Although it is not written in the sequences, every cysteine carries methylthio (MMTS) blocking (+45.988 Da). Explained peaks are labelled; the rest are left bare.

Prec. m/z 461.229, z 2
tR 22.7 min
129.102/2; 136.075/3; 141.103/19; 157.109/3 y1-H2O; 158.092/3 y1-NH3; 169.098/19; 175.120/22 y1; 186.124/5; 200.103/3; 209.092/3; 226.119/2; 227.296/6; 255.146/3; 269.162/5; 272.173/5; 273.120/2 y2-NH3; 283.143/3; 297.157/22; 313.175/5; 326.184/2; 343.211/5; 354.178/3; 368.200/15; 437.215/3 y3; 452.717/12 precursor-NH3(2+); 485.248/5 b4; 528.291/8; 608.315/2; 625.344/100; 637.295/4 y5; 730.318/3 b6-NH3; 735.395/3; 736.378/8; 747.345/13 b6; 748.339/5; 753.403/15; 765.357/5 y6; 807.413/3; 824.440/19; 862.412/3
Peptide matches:
- RQAEFDR (prob. 99%)
Molecular formula: C38H60N14O13
Theoretical neutral mass: 920.4464 Da
Intensity explained: 20%
Backbone bonds with an ion: 4 of 6
Observed mass: 920.443 Da
Order taken from the database: A3-E4, F5-D6

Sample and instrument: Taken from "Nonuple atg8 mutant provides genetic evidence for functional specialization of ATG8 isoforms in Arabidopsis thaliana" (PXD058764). The specimen is from Arabidopsis thaliana. Sample conditions: strain: Col-0; material: seedlings, 7-day-old; extract: streptavidin pull-down of biotinylated proteins, on-bead trypsin digest. The proteins were cleaved with trypsin. Fragmentation: HCD; instrument: Orbitrap Exploris 480.